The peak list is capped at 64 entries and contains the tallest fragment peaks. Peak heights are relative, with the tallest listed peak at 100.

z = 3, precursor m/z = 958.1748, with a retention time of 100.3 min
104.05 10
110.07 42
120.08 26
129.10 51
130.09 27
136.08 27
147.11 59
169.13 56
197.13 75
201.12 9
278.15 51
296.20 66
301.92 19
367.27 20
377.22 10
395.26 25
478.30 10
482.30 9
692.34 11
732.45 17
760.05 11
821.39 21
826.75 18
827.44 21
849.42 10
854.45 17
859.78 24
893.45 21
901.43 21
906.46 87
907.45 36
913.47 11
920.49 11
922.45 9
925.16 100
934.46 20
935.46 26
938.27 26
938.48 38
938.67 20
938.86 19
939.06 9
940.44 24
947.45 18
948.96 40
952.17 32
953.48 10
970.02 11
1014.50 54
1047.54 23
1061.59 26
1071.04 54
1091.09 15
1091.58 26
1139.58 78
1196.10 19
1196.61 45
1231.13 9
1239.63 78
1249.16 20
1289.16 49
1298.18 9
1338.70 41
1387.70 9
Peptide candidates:
- VPVVSLHITDNPSRYFLLENNSVMK | 99%
Modifications: none | Monoisotopic mass: 2871.4953 Da | Error: +2.5 ppm | Bonds covered: 16 of 24 | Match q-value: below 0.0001 | Protein: Inactive dipeptidyl peptidase 10 (Dpp10, Q6NXK7) | Location: 499-523 | Neutral mass: 2871.503 Da | Order taken from the database: V1-P2, T9-D10, P12-F16, N20-S22
Assignments: 104.05 [imm. M] | 110.07 [imm. H] | 120.08 [imm. F] | 129.10 [y1-18] | 130.09 [y1-17] | 136.08 [imm. Y] | 147.11 [y1] | 169.13 [a2] | 197.13 [b2] | 201.12 [int. SL] | 278.15 [y2] | 296.20 [b3] | 367.27 [a4] | 377.22 [y3] | 395.26 [b4] | 482.30 [b5] | 692.34 [y6] | 732.45 [b7] | 821.39 [y7] | 849.42 [y14^2] | 859.78 [y22^3] | 906.46 [y15^2] | 913.47 [b16^2] | 934.46 [y8] | 952.17 [precursor-18^3] | 970.02 [b17^2] | 1014.50 [y17^2] | 1047.54 [y9] | 1061.59 [b10] | 1071.04 [y18^2] | 1091.09 [b19^2] | 1139.58 [y19^2] | 1196.10 [y20^2] | 1196.61 [b21-17^2] | 1231.13 [y21-17^2] | 1239.63 [y21^2] | 1289.16 [y22^2] | 1298.18 [b23^2] | 1338.70 [y23^2]

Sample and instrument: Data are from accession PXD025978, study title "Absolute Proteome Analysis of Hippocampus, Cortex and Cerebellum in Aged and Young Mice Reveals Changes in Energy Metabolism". Derived from Mus musculus. Label-free total protein approach proteomics comparing young (1 month) and aged (22 month) mouse brains. Hippocampus, frontal cortex and cerebellum from five animals per age group were analysed to assess age-related changes in energy metabolism and neurotransmission proteins. Experimental condition: strain: C57BL/10J; extract: SDS lysate, MED FASP LysC and trypsin digest. Digestion protease: trypsin. The spectra come from Q Exactive HF, and fragmentation was by HCD.